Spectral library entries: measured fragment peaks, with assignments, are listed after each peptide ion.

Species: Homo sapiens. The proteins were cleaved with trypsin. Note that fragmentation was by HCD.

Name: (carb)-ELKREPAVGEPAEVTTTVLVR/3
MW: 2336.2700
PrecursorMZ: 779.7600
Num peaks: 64
169.097 347 internal PA
171.113 137 internal AV
173.055 247 b1
173.129 383 internal VT-CO
175.119 458 y1
185.165 356 internal VL-CO
201.123 266 internal VT
213.160 159 internal VL
215.139 144
240.134 90
243.134 171
258.145 88 a2
298.140 566 internal EPA
397.209 88 b3-NH3
418.231 172
464.248 238
469.778 138
486.343 87 y4
576.810 131 b10++
586.331 338
593.345 147 y11++
604.265 87
609.266 175
615.247 85
615.765 83
617.281 82
617.784 205
618.263 84
619.250 182
622.269 209
625.255 85
627.774 84
628.265 194
628.773 210
631.763 164
634.233 205
637.267 318
638.260 200
650.313 260
688.439 310 y6
699.398 284
714.391 89
789.485 999 y7
867.470 155 b7
888.564 436 y8
964.453 151
966.533 82 b8
1003.511 279
1017.593 467 y9
1021.473 554
1023.551 177 b9
1088.635 446 y10
1107.582 93
1109.591 158
1124.607 152 a10
1132.515 153
1135.578 269 b10-NH3
1145.620 89
1149.525 260
1152.608 573 b10
1185.691 865 y11
1278.578 91
1347.669 245
1371.751 163 y13
Match confidence: probable

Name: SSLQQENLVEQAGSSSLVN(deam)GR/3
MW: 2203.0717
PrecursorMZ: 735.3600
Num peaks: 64
110.072 73
120.081 67
129.066 179 internal AG
129.103 91
130.086 50
136.076 74
147.077 60 a2
147.113 80
175.087 90
175.119 99 y1
185.165 46
201.124 55 internal SL
204.135 43
215.138 44
216.097 48 internal AGS
226.083 43
232.120 59
232.141 879 y2
240.097 322 internal QE-H2O
242.150 85 internal LQ
258.108 246 internal QE
265.781 45
270.144 71 b3-H2O
272.171 65
288.158 43 b3
302.761 45
311.137 44
312.192 43
326.176 45
330.142 51 y3-NH3
331.607 48
347.168 464 y3
348.166 49
372.151 46 internal QEN
386.971 87
416.214 80 b4
446.237 361 y4
559.317 65 y5
570.304 59
646.358 188 y6
652.673 56
718.357 80
733.379 304 y7
737.338 47
771.341 60
772.377 57
787.361 185 b7
820.410 196 y8
877.440 999 y9
883.413 70 b8-NH3
884.411 72 b8-NH3 isotope
900.446 241 b8
948.482 343 y10
949.471 64
982.487 58 b9-NH3
999.509 193 b9
1059.516 69 y11-NH3
1076.537 72 y11
1187.561 60 y12-H2O
1205.582 90 y12
1217.588 54
1379.022 63
1394.040 72
1749.681 70
Match confidence: probable

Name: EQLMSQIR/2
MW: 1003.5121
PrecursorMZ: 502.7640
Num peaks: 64
110.072 71
120.081 126
129.066 362
129.102 87
130.086 52
136.076 58
141.066 34
147.076 127
147.113 75
158.092 43 y1-NH3
167.056 29
168.077 39
169.134 67
175.119 281 y1
186.087 59
187.072 25
195.076 71
196.145 25
197.129 51
212.103 148
216.098 63 internal SQ
217.137 72 internal LM-CO
219.150 31
223.071 77
240.098 606 b2-H2O
241.081 64 b2-NH3
245.132 34 internal LM
253.093 29
258.109 270 b2
268.130 37
271.176 57 y2-NH3
285.156 52
288.203 120 y2
299.062 113
307.143 80
308.163 43
325.187 156
336.155 38
353.182 405 b3-H2O
371.193 52 b3
375.234 40
391.197 32
399.235 24 y3-NH3
408.223 31
415.037 24
416.261 159 y3
421.185 52
460.223 24 internal QLMS
485.277 47
486.268 75 y4-NH3
534.272 48
616.327 42 y5-H2O
617.315 42
619.347 52
621.303 32
634.334 999 y5
663.321 33
693.286 56
697.293 25
718.356 155
747.418 946 y6
820.416 29
858.450 96 y7-NH3
992.428 26
Match confidence: confident

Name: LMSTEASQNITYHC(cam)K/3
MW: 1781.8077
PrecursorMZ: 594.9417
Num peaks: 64
101.071 50 immonium Q
102.055 65 immonium E
104.053 74 immonium M
110.071 189 immonium H
116.071 48
124.112 77
130.086 29 y1-NH3
136.075 41 immonium Y
143.081 38
147.112 45 y1
161.092 53 internal ST-CO
169.133 999
171.076 123 internal ST-H2O
189.086 85 internal ST
201.086 27 internal EA
216.098 36 internal SQ
217.136 762 a2
223.108 37
231.097 58 internal TE
245.131 159 b2
298.096 43 internal HC(cam)
300.118 144 internal STE-H2O
301.126 39 internal YH
307.142 220 y2
318.128 83 internal STE
371.153 46
389.165 61 internal STEA
402.176 42 internal TYH
429.717 27
444.201 208 y3
575.770 52 y9++
588.305 36
589.266 27 precursor-NH3+++
590.627 28
590.963 65
596.964 54
607.263 132 y4
611.284 80 y10++
666.802 44 y11-H2O++
667.298 51 y11-NH3++
675.806 63 y11++
708.310 337 y5
712.329 28
718.306 34
726.327 65 y12++
749.355 27
752.325 38
760.840 38 y13-H2O++
761.336 64 y13-NH3++
769.845 230 y13++
821.392 94 y6
831.382 34
835.366 53 y14++
835.862 66 y14++ isotope
895.497 47
899.483 39
935.436 175 y7
1046.471 40 y8-NH3
1063.490 56 y8
1133.498 28 y9-NH3
1150.527 170 y9
1221.565 94 y10
1350.597 27 y11
1351.592 28 y11 isotope
Match confidence: confident